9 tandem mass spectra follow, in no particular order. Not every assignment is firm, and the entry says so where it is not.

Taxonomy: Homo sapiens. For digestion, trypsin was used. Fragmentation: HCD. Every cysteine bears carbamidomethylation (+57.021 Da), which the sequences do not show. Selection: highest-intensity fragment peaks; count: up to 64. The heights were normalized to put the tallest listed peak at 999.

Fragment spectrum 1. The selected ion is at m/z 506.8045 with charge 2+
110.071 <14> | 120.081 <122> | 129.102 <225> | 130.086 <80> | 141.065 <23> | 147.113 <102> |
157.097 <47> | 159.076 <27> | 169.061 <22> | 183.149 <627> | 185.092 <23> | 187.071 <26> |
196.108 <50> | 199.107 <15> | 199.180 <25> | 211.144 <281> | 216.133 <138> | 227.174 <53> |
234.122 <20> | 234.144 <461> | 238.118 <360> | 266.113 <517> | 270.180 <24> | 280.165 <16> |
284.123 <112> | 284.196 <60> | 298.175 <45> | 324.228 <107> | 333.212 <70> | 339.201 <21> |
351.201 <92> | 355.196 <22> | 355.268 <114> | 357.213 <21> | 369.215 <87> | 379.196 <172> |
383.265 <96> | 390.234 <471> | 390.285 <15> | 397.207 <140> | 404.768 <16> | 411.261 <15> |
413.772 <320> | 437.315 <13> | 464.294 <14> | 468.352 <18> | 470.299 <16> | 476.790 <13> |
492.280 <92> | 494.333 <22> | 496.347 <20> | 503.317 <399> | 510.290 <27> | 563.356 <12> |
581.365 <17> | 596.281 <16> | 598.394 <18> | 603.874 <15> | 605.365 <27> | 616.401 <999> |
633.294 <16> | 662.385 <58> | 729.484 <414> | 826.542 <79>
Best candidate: (+42.01)-GSPILLGVSK [99%]
Precursor error: -2.0 ppm; Source protein: Interleukin-37 (IL37, Q9NZH6); Taxon: Homo sapiens
Explained peaks: y1-18 = 129.102; y1-17 = 130.086; y1 = 147.113; internal GV = 157.097; a2 = 159.076; b2-18 = 169.061; internal PI-28 = 183.149; internal SP = 185.092; b2 = 187.071; internal IL-28 = 199.180; internal PI = 211.144; y2-18 = 216.133; internal IL = 227.174; y2 = 234.144; b3-18 = 266.113; internal LGV = 270.180; internal SPI-18 = 280.165; b3 = 284.123; internal LLG = 284.196; internal SPI = 298.175; internal PIL = 324.228; y3 = 333.212; internal LGVS = 357.213; a4 = 369.215; b4-18 = 379.196; internal LLGV = 383.265; y4 = 390.234; b4 = 397.207; y8-18^2 = 404.768; internal SPIL = 411.261; y8^2 = 413.772; b5-18 = 492.280; internal PILLG = 494.333; y5 = 503.317; b5 = 510.290; y6-18 = 598.394; b6-18 = 605.365; y6 = 616.401; b7-18 = 662.385; y7 = 729.484; y8 = 826.542

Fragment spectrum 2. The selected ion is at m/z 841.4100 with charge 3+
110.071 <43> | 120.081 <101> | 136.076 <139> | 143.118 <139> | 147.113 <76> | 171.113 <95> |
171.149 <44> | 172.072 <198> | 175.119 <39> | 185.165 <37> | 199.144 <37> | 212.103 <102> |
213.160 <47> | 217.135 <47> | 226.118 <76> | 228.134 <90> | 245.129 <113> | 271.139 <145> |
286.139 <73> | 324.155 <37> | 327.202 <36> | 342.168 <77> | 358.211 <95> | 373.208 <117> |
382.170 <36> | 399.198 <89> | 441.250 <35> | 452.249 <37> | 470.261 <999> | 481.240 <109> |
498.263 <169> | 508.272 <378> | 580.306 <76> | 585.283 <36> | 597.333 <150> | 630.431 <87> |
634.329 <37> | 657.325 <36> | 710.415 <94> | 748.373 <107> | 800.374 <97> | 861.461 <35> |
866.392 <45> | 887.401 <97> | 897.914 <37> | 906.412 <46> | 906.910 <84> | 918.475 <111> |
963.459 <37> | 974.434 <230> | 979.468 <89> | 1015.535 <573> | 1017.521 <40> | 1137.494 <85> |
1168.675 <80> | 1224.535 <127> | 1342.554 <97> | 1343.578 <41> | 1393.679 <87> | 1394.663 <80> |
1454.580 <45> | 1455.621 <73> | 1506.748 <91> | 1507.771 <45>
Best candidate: GNVQVVIPFLTESYSSSQDPPEK with an M+1 precursor [90%]
Source protein: Ubiquitin-like modifier-activating enzyme 1 (UBA1, P22314); Taxon: Homo sapiens
Explained peaks: imm. F = 120.081; imm. Y = 136.076; y1 = 147.113; internal VV-28 = 171.149; b2 = 172.072; internal VI-28 = 185.165; internal VV = 199.144; internal VI = 213.160; internal PF-28 = 217.135; internal VQ = 228.134; internal PF = 245.129; b3 = 271.139; internal PPE = 324.155; internal VQV = 327.202; internal IPF = 358.211; y3 = 373.208; b4-17 = 382.170; b4 = 399.198; y4-18 = 452.249; y4 = 470.261; b5-17 = 481.240; b5 = 498.263; b6-17 = 580.306; y5 = 585.283; b6 = 597.333; b7 = 710.415; y7 = 800.374; y8 = 887.401; y16-17^2 = 897.914; y16^2 = 906.412; y16^2 isotope = 906.910; y9 = 974.434; y10 = 1137.494; b11 = 1168.675; y11 = 1224.535

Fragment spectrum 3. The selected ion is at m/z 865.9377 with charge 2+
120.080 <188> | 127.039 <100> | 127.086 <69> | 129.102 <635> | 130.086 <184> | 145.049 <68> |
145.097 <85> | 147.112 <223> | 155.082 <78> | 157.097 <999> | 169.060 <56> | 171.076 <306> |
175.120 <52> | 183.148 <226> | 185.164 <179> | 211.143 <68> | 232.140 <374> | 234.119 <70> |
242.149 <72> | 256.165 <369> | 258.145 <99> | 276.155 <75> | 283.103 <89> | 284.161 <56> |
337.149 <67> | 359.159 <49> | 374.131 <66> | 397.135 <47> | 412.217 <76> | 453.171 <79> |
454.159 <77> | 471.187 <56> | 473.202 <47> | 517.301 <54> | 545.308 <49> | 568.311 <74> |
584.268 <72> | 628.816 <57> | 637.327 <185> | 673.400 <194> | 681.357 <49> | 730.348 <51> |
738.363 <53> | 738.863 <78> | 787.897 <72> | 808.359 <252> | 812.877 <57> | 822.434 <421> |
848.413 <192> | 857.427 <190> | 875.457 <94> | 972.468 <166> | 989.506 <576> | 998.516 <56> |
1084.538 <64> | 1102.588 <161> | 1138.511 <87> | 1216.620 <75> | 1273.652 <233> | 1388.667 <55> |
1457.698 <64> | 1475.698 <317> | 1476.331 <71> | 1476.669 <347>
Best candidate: (+43.01)-LVSDGNINSDRIQEK [99%]
Precursor error: +0.8 ppm; Source protein: Spectrin beta chain, non-erythrocytic 1 (SPTBN1, Q01082); Taxon: Homo sapiens
Explained peaks: a1 = 129.102; y1-17 = 130.086; y1 = 147.112; b1 = 157.097; internal IQ = 242.149; b2 = 256.165; y2-18 = 258.145; y2 = 276.155; internal VSDG = 359.159; internal SDGN = 374.131; y4 = 517.301; y11-17^2 = 628.816; y11^2 = 637.327; y5 = 673.400; y13^2 = 738.363; y13^2 isotope = 738.863; y14^2 = 787.897; precursor-17^2 = 857.427; y7 = 875.457; y8-17 = 972.468; y8 = 989.506; y9 = 1102.588; y10 = 1216.620; y11 = 1273.652; y12 = 1388.667; y13-18 = 1457.698; y13 = 1475.698

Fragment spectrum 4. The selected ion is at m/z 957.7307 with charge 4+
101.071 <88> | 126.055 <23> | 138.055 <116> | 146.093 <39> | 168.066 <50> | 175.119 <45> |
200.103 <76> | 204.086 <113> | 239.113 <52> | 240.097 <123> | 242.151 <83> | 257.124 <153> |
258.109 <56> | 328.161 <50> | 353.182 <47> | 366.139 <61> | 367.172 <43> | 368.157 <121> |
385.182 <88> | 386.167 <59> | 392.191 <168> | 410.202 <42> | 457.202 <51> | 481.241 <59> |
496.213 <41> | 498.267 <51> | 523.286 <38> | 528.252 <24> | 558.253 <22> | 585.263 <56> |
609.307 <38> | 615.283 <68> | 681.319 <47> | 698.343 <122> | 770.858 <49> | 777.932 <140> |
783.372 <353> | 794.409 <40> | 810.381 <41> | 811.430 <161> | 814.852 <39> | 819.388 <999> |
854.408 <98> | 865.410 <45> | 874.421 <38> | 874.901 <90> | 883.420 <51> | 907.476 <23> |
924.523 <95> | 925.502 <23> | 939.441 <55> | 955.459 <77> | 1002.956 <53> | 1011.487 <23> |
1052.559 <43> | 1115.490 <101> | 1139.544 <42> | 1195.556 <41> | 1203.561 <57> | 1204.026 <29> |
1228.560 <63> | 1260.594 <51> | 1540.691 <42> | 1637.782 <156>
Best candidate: AQQEQLLLQKQ(+0.98)LQQQQQQPPSQLCTAPASSHER [20%]; or AQQEQLLLQKQLQQQQQQPPSQLCTAPASSHER with an M+1 precursor [20%]; or AQQEQLLLQKQLQ(+0.98)QQQQQPPSQLCTAPASSHER [20%]; or AQQEQLLLQ(+0.98)KQLQQQQQQPPSQLCTAPASSHER [10%]
Explained peaks (first sequence): imm. Q = 101.071; y1 = 175.119; b2 = 200.103; internal QE-18 = 240.097; internal QL = 242.151; internal QQ = 257.124; internal QE = 258.109; b3 = 328.161; internal QQE-18 = 368.157; internal QQQ = 385.182; internal QQE = 386.167; y7^2 = 392.191; y11^3 = 410.202; b4 = 457.202; internal LQQQ = 498.267; internal PPSQL = 523.286; y4 = 528.252; y10^2 = 558.253; b5 = 585.263; y5 = 615.283; b6-17 = 681.319; b6 = 698.343; y14^2 = 770.858; y7 = 783.372; b7-17 = 794.409; y15-18^2 = 810.381; b7 = 811.430; y15^2 = 819.388; y8 = 854.408; y16-18^2 = 874.421; y16-17^2 = 874.901; y16^2 = 883.420; b8-17 = 907.476; b8 = 924.523; y9 = 955.459; y18-17^2 = 1002.956; y18^2 = 1011.487; b9 = 1052.559; y10 = 1115.490; y20^2 = 1139.544; y21^2 = 1203.561; y11 = 1228.560; y14 = 1540.691; y15 = 1637.782

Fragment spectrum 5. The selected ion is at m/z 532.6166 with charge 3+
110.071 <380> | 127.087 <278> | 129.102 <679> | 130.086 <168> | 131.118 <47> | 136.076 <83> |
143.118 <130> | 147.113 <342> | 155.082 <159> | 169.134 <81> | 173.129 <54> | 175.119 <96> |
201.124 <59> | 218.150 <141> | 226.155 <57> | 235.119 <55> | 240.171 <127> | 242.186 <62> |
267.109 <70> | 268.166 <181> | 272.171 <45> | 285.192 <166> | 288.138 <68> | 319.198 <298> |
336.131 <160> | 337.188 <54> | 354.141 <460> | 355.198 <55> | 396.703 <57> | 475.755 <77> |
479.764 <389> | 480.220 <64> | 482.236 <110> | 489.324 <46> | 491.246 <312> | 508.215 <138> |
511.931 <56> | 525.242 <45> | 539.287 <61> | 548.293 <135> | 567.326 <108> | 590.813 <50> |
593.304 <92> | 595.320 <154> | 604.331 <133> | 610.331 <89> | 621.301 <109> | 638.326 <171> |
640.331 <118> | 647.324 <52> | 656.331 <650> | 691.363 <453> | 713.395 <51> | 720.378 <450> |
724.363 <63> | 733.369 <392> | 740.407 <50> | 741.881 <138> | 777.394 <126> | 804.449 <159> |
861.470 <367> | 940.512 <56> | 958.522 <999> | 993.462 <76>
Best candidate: (+43.01)-IKSEHPGLSIGDTAK [98%]
Precursor error: -2.2 ppm; Source protein: High mobility group protein B2 (HMGB2, P26583); Taxon: Homo sapiens
Explained peaks: imm. H = 110.071; internal PG-28 = 127.087; a1 = 129.102; y1-17 = 130.086; y1 = 147.113; internal PG = 155.082; y2-17 = 201.124; y2 = 218.150; internal HP = 235.119; internal EH = 267.109; b2-17 = 268.166; b2 = 285.192; y3 = 319.198; internal SEH-18 = 336.131; internal SEH = 354.141; b3-17 = 355.198; b7^2 = 396.703; y10^2 = 479.764; internal KSEH = 482.236; y5 = 491.246; y11-18^2 = 539.287; y11^2 = 548.293; y6 = 604.331; a5 = 610.331; b5-17 = 621.301; b5 = 638.326; y13-18^2 = 647.324; y13^2 = 656.331; y7 = 691.363; y14^2 = 720.378; y8 = 804.449; y9 = 861.470; y10-18 = 940.512; y10 = 958.522

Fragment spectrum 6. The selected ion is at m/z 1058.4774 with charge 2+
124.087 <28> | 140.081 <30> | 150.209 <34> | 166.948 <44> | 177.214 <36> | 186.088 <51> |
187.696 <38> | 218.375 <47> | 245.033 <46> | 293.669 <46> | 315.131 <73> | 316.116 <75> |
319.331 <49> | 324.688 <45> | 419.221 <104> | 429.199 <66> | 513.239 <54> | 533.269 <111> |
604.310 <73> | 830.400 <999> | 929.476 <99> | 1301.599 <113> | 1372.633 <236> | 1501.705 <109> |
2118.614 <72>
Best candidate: GQEADLEAGGEEVPEANGSAGK with an M+1 precursor [90%]
Source protein: Cell growth-regulating nucleolar protein (LYAR, Q9NX58); Taxon: Homo sapiens
Explained peaks: b2 = 186.088; b3 = 315.131; internal EAD = 316.116; y5 = 419.221; internal EADL = 429.199; y6 = 533.269; y7 = 604.310; y9 = 830.400; y10 = 929.476; y14 = 1301.599; y15 = 1372.633; y16 = 1501.705

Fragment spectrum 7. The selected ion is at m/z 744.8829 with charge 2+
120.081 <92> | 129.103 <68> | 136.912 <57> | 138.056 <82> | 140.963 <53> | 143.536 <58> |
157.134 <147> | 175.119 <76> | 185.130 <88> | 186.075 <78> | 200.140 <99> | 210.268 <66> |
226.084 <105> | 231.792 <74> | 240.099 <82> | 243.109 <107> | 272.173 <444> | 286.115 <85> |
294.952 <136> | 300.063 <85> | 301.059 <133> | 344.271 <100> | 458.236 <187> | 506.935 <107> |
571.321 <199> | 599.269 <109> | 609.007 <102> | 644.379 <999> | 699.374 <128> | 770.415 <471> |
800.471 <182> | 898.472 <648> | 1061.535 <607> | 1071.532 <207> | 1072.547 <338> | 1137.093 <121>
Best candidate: ALN(+0.98)QYQAQLGEPR [45%]; or ALNQYQAQLGEPR with an M+1 precursor [35%]; or ALNQ(+0.98)YQAQLGEPR [10%]
Source protein: Prolyl 3-hydroxylase 3 (P3H3, Q8IVL6); Taxon: Homo sapiens
Explained peaks (first sequence): a2 = 157.134; y1 = 175.119; b2 = 185.130; y2 = 272.173; y4 = 458.236; y5 = 571.321; y6 = 699.374; y7 = 770.415; y8 = 898.472; y9 = 1061.535

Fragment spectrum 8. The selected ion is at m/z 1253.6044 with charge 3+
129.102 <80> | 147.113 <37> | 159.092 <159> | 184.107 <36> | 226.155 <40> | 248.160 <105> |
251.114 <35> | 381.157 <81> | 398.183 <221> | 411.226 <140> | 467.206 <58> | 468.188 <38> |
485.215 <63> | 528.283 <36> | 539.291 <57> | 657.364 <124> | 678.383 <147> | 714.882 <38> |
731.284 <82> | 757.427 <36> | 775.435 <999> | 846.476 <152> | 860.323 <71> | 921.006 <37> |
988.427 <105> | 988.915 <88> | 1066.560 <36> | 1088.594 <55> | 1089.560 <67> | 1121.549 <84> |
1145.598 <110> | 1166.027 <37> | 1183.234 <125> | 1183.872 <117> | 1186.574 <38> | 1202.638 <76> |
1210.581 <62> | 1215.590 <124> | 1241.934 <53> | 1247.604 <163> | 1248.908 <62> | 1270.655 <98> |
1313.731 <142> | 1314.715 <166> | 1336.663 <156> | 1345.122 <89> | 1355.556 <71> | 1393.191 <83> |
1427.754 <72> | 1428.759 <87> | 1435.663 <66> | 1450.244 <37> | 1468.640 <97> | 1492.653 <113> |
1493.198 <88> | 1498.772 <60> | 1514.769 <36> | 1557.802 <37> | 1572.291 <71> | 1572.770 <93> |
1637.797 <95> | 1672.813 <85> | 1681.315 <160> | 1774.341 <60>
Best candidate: NPWSMDENLMHISYEAGILEN(+0.98)PKNQAPPGLYTK [85%]; or NPWSMDENLMHISYEAGILENPKN(+0.98)QAPPGLYTK [10%]; or NPWSMDENLMHISYEAGILENPKNQ(+0.98)APPGLYTK [5%]
These differ only in where the modification sits.
Precursor error: +4.2 ppm; Source protein: Argininosuccinate synthase (ASS1, P00966); Taxon: Homo sapiens
Explained peaks (first sequence): y1-18 = 129.102; y1 = 147.113; imm. W = 159.092; a2 = 184.107; internal PK = 226.155; y2 = 248.160; b3-17 = 381.157; b3 = 398.183; y3 = 411.226; b4-18 = 467.206; b4-17 = 468.188; b4 = 485.215; internal PPGLY = 528.283; y12^2 = 657.364; y6 = 678.383; y13^2 = 714.882; b6 = 731.284; y7-18 = 757.427; y7 = 775.435; y8 = 846.476; b7 = 860.323; y17^2 = 921.006; b17^2 = 988.427; y10 = 1088.594; b20^2 = 1166.027; y31^3 = 1183.234; y22^2 = 1202.638; y32^3 = 1215.590; precursor-18^3 = 1247.604; y12 = 1313.731; y24^2 = 1336.663; b11 = 1355.556; y25^2 = 1393.191; y13 = 1428.759; y26^2 = 1450.244; b12 = 1468.640; y27^2 = 1514.769; y14 = 1557.802; y28^2 = 1572.291; y29^2 = 1637.797; y30-17^2 = 1672.813; y30^2 = 1681.315; y31^2 = 1774.341

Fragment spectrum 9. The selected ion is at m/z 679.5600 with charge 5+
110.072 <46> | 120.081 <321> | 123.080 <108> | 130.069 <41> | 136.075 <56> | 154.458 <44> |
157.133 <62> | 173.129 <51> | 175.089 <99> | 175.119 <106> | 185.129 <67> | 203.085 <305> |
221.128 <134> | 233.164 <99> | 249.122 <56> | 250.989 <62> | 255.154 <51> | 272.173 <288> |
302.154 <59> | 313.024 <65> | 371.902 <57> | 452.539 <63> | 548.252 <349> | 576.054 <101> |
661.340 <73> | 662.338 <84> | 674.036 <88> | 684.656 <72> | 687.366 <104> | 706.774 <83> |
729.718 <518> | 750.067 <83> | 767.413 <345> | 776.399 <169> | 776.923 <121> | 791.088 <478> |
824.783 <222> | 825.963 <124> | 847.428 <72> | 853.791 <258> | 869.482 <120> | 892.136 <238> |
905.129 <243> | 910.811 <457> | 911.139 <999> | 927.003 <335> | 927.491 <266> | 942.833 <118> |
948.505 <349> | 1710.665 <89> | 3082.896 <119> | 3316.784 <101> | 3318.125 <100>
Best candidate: MAVTFIGNSTAIQELFKRISEQFTAMFRR with an M+1 precursor [85%]
Source protein: Tubulin beta chain (TUBB, P07437); Taxon: Homo sapiens
Explained peaks: imm. F = 120.081; internal AI-28 = 157.133; a2 = 175.089; y1 = 175.119; internal AI = 185.129; b2 = 203.085; internal TF-28 = 221.128; internal TF = 249.122; b3 = 302.154; y17^3 = 729.718; y18^3 = 767.413; y19^3 = 791.088; y20^3 = 824.783; y21^3 = 853.791; b24^3 = 905.129; y23^3 = 910.811; y23^3 isotope = 911.139; y24^3 = 948.505